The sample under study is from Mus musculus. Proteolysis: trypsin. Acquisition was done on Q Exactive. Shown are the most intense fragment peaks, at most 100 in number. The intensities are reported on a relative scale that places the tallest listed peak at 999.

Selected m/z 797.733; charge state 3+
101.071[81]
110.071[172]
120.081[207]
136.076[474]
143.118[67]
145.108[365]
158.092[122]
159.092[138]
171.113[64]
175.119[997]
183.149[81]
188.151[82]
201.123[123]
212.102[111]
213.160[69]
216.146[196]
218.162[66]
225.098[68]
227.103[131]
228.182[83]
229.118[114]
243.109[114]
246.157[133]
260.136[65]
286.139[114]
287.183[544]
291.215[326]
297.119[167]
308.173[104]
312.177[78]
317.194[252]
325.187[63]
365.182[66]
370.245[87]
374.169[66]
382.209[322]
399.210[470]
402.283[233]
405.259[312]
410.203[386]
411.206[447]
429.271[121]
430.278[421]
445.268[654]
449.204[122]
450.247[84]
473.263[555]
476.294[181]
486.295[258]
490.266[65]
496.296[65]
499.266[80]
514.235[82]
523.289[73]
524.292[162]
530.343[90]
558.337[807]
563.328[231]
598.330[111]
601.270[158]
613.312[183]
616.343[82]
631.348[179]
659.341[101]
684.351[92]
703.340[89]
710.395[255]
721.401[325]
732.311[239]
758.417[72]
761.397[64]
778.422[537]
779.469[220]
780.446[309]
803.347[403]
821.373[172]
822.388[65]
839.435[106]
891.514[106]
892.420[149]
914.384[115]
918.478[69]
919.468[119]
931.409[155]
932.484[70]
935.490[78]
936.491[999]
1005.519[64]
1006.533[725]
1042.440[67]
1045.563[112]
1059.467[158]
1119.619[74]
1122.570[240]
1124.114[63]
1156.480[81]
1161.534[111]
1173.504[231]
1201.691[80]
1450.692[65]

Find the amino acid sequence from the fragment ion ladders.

For the precursor at m/z 797.733 in charge state 3+, the neutral mass is 2390.177 Da.

y ladder, starting at 19.018 for water plus a proton, read from the C-terminus:
y1 175.119: +156.101 = R
y2 312.177: +137.058 = H
y3 399.210: +87.033 = S
y4 514.235: +115.025 = D
y5 601.270: +87.035 = S
y6 732.311: +131.041 = M
y7 803.347: +71.036 = A
y8 931.409: +128.062 = Q
y9 1059.467: +128.058 = Q
y10 1173.504: +114.037 = N
Last y -> MH+ (whole peptide): 1217.68 = a stretch of undetermined residues

We read the b series from the N-terminus, starting from a proton (1.007):
b1 246.157: +245.150 = T with the terminal +144.10
b2 317.194: +71.037 = A
b3 430.278: +113.084 = L/I
b4 558.337: +128.059 = Q
b5 721.401: +163.064 = Y
b6 778.422: +57.021 = G
b7 891.514: +113.092 = L/I
b8 1006.533: +115.019 = D
b9 1119.619: +113.086 = L/I

From b 1119.619, y 1173.504 and the neutral mass: 99.07 = V

We match the spectrum to [+144.1021]-TAIQYGIDIVNQQAMSDSHR, calculated mass 2390.177 Da. Telling L from I takes more than these masses.

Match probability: 99%
Assigned peaks: y1 (175.12) | b4 (558.34) | b8 (1006.53) | b6 (778.42) | immonium Y (136.08) | y3 (399.21) | b3 (430.28) | y7 (803.35) | tag ion (145.11) | b5 (721.40) | b2 (317.19) | y6 (732.31) | a3 (402.28) | y10 (1173.50) | immonium H (110.07) | y9 (1059.47) | y5 (601.27) | y8 (931.41) | b1 (246.16) | internal-YGID (449.20) | y1-NH3 (158.09) | y8-NH3 (914.38) | internal-GID (286.14) | b7 (891.51) | a4 (530.34) | y4 (514.24) | immonium Q (101.07) | y10-NH3 (1156.48) | y2 (312.18) | b9 (1119.62) | y9-NH3 (1042.44) | a1 (218.16) | b6-NH3 (761.40)